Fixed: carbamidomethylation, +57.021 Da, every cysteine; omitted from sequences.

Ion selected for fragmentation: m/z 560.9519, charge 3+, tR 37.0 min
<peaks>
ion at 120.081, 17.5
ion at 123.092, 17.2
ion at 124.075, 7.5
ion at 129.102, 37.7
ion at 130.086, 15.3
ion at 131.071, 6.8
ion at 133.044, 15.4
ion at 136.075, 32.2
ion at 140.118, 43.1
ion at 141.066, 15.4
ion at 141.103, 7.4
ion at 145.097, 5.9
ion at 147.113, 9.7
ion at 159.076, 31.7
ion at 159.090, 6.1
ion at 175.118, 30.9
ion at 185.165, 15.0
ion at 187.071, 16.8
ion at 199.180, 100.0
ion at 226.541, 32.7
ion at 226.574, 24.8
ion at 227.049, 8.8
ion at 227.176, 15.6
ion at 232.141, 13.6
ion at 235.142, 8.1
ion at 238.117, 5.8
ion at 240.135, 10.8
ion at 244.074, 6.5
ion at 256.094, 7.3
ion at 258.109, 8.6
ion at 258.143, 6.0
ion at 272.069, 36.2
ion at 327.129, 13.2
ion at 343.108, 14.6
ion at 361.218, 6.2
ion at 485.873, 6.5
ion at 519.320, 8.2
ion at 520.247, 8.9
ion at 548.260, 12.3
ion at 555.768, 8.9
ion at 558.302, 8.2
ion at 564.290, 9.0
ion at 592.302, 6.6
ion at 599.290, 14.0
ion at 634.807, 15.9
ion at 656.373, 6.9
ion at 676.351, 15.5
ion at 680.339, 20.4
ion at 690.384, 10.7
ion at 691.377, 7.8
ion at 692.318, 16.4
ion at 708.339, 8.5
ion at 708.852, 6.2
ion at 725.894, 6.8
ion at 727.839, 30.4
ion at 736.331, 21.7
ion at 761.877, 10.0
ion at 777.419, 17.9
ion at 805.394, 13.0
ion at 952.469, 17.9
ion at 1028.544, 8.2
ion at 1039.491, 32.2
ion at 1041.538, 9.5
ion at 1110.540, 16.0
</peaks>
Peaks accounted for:
ion	m/z
immonium F	120.081
immonium C(cam)	133.044
y1	175.118
a2	199.180
b2	227.176
ADA internal	258.109
y8^2	520.247
y4	548.260
y9^2	555.768
y10^2	599.290
y11^2	634.807
y5	676.351
y12^2	692.318
y13^2	727.839
y6	805.394
y7	952.469
y8	1039.491
y9	1110.540
Leading candidate: LIADASASFEKNCVR (very high, 99%)
Chemical formula: C71H117N21O24S | Cleavages seen: 11 of 14 | Order not fixed by the main ion series: N12-V14

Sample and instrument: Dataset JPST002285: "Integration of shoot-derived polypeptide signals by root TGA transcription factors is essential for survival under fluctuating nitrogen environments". Organism(s): Arabidopsis thaliana. The study asks how root TGA1 and TGA4 transcription factors integrate shoot-derived nitrogen deficiency signals (CEPD1, CEPD2, CEPDL2) and sufficiency signals (GrxS1-S8) to regulate high-affinity nitrate uptake in Arabidopsis. Co-immunoprecipitation proteomics from Arabidopsis analysed on an Orbitrap Exploris 480. Proteins were subjected to digestion with trypsin. The peptide ions were fragmented by HCD; the mass spectrometer was Orbitrap Exploris 480.